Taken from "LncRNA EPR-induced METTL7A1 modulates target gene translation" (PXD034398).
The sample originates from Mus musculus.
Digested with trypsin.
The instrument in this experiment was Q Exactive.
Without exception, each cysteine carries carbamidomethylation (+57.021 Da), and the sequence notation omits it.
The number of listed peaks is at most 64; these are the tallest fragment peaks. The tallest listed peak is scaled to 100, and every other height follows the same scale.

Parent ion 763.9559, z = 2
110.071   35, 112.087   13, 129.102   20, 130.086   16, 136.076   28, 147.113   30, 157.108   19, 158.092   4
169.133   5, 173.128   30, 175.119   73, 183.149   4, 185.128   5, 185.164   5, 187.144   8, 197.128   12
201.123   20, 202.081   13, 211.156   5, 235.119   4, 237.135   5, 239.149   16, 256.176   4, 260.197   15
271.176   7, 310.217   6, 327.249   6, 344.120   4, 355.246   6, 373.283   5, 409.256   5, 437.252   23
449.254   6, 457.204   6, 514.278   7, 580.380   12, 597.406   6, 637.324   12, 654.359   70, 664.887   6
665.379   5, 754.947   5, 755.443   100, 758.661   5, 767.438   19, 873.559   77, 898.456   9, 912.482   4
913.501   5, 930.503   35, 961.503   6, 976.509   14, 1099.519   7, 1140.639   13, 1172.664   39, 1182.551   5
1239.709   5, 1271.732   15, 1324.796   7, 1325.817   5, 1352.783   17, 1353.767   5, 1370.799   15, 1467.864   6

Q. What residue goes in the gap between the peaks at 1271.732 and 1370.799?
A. They sit 99.067 apart, and that matches valine (V) (residue mass 99.068).

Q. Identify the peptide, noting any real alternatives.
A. RVVPSDLYPLVLR
ID confidence: almost certain, 99%

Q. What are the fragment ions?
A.
175.119: y1
597.406: y5
873.559: y7
1172.664: y10
1271.732: y11
1370.799: y12
256.176: b2
355.246: b3
654.359: b6
767.438: b7
930.503: b8
514.278: b9++
1140.639: b10
1239.709: b11
1352.783: b12
157.108: y1-H2O
158.092: y1-NH3
271.176: y2-NH3
580.380: y5-NH3
1353.767: y12-NH3
239.149: b2-NH3
637.324: b6-NH3
912.482: b8-H2O
327.249: a3
1324.796: a12
754.947: precursor-H2O++
755.443: precursor-NH3++
169.133: internal VP-CO
197.128: internal VP
112.087: R-NH3 immonium
136.076: Y immonium